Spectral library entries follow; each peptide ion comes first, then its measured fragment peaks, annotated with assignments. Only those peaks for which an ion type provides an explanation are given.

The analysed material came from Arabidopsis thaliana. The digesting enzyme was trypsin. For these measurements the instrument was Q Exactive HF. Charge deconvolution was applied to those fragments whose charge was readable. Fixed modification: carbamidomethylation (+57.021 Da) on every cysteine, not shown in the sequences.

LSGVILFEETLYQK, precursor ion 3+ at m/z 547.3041
> 120.081 : 1000 = immonium F
> 129.102 : 169 = y1-H2O
> 130.086 : 99 = y1-NH3
> 136.076 : 196 = immonium Y
> 147.113 : 129 = y1
> 173.129 : 117 = a2
> 185.165 : 54 = internal VI-CO
> 187.144 : 87 = internal TL-CO
> 199.180 : 72 = internal IL-CO
> 201.123 : 124 = b2
> 213.161 : 45 = internal VI
> 215.139 : 57 = internal TL
> 227.176 : 86 = internal IL
> 240.134 : 109 = b3-H2O
> 244.129 : 182 = internal SGV
> 249.124 : 123 = internal FE-CO
> 257.162 : 106 = y2-H2O
> 258.144 : 249 = b3
> 270.182 : 103 = internal GVI
> 275.171 : 148 = y2
> 277.119 : 138 = internal FE
> 292.129 : 86 = internal YQ
> 329.219 : 233 = a4
> 339.203 : 66 = b4-H2O
> 344.182 : 64 = internal ETL
> 357.213 : 531 = b4
> 438.234 : 470 = y3
> 442.303 : 180 = a5
> 452.289 : 103 = b5-H2O
> 470.297 : 459 = b5
> 551.320 : 169 = y4
> 555.386 : 42 = a6
> 565.371 : 50 = b6-H2O
> 583.379 : 143 = b6
> 652.367 : 298 = y5
> 781.410 : 384 = y6
> 910.451 : 321 = y7
> 1039.510 : 59 = y8-H2O
> 1057.520 : 182 = y8
> 1170.600 : 54 = y9
Estimated probability: 99%